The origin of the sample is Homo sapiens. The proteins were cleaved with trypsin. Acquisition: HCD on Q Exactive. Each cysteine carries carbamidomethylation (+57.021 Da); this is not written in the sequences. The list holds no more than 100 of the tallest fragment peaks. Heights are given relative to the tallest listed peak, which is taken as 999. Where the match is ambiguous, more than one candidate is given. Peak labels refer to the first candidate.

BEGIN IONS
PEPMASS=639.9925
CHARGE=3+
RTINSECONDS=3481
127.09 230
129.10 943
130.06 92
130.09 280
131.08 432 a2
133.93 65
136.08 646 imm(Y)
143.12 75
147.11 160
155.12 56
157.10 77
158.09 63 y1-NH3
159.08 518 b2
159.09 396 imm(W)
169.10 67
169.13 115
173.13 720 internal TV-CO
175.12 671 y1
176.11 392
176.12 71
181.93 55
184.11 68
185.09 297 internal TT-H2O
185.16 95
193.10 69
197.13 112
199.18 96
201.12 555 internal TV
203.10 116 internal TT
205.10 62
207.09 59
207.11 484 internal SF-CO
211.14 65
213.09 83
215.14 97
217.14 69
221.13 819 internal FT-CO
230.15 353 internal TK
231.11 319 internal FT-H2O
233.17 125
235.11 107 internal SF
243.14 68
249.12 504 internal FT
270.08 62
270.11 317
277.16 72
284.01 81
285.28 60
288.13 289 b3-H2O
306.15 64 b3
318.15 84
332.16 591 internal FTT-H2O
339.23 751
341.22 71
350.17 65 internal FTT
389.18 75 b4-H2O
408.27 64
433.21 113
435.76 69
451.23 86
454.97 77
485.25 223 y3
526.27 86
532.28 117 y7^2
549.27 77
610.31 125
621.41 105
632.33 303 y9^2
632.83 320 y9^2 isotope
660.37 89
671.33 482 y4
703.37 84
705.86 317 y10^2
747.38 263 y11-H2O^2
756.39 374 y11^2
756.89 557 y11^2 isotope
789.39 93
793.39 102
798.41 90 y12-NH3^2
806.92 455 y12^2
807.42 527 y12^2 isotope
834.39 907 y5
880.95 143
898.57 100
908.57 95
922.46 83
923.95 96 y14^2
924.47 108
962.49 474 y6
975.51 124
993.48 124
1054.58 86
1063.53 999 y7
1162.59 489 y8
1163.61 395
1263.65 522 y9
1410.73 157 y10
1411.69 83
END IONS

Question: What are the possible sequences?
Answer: ASFTTFTVTKYWFYR 0.99

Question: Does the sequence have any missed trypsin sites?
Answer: Missed cleavages: 1; C-terminal to K10.

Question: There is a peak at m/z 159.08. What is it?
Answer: The signal at m/z 159.08 is annotated b2: the first 2 residues (AS), charge 1+.